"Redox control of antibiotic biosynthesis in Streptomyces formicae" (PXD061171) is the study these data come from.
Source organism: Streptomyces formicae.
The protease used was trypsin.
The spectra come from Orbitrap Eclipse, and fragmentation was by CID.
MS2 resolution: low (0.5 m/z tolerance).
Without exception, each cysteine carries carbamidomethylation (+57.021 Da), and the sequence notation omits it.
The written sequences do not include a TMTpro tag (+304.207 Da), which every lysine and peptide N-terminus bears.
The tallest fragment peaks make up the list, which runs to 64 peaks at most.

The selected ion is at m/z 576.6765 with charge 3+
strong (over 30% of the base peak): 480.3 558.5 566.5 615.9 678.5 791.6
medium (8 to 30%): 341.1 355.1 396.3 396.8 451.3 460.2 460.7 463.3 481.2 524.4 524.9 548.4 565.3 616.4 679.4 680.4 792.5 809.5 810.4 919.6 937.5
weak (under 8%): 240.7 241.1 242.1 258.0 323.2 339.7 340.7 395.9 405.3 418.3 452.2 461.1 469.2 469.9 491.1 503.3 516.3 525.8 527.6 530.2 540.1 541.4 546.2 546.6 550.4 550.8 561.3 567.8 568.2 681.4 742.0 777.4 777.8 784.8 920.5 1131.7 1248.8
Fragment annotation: 480.3 is y4, 240.7 is y4^2+, 680.4 is y6 +TV, 341.1 is y6^2+, 809.5 is y7 +E, 405.3 is y7^2+, 937.5 is y8 +Q, 469.2 is y8^2+, 418.3 is b1 +L, 565.3 is b2 +F, 678.5 is b3 +L, 791.6 is b4 +L, 919.6 is b5 +Q, 524.9 is b6^2+ +E, 1248.8 is b8 +TV, 742.0 is b10^2+ +PH, 463.3 is y4-NH3, 548.4 is b2-NH3, 1131.7 is b7-H2O, 566.5 is b7-H2O^2+, 615.9 is b8-H2O^2+, 396.3 is y7-H2O^2+ or b4^2+, 460.2 is y8-H2O^2+ or b5^2+, 481.2 is y4 13C, 679.4 is b3 13C, 681.4 is y6 13C, 792.5 is b4 13C, 810.4 is y7 13C
Ranking:
  LFLLQETVPHAR (99%)
Chemical formula: C74[13C]7H131N19[15N]2O20 | Mass error: +1.3 ppm | Share of listed intensity explained: 69% | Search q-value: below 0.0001 | Species: Streptomyces formicae | Order not shown by the fragments: T7-V8, P9-H10, A11-R12